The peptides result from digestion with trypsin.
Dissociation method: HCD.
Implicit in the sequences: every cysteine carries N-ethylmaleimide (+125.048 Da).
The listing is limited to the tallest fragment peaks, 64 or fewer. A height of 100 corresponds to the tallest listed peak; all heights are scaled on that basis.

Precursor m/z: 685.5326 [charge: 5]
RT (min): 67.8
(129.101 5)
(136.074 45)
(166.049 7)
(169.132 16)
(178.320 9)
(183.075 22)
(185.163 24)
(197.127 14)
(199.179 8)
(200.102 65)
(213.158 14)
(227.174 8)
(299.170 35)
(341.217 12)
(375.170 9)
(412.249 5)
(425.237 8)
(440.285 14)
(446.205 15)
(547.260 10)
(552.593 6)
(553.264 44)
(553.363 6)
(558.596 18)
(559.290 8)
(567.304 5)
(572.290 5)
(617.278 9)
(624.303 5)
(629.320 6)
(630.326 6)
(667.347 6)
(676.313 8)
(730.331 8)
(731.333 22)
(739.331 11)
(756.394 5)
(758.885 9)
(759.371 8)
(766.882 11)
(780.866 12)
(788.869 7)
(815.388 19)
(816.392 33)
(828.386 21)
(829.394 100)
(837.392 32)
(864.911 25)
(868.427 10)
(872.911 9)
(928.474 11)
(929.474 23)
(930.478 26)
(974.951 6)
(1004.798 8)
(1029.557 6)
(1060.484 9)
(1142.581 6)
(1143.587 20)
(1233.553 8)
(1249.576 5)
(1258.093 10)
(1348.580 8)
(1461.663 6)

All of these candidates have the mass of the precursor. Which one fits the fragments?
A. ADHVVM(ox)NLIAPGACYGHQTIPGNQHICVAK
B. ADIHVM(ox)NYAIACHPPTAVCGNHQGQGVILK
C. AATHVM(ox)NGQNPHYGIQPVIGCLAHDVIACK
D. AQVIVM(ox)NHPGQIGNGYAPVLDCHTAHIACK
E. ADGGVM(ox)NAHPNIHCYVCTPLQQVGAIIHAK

Answer: D
Ion matches (b and y): 1 for A, 0 for B, 3 for C, 21 for D and 0 for E.

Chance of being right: 98%
Interpreted peaks: 375.170 y2; 446.205 y3; 559.290 y4; 868.427 y7; 1233.553 y9; 617.278 y9++; 1348.580 y10; 1461.663 y11; 731.333 y11++; 780.866 y12++; 829.394 y13++; 553.264 y13+++; 864.911 y14++; 974.951 y16++; 1060.484 y18++; 1258.093 y22++; 1004.798 y26+++; 200.102 b2; 299.170 b3; 412.249 b4; 766.882 b15++; 129.101 y1-H2O; 1249.576 y22-NH3++; 183.075 b2-NH3; 169.132 internal-PV-CO; 185.163 internal-VI-CO; 197.127 internal-PV; 213.158 internal-VI; 341.217 internal-QVI; 425.237 internal-PVLD; 440.285 internal-QVIV; 136.074 imm Y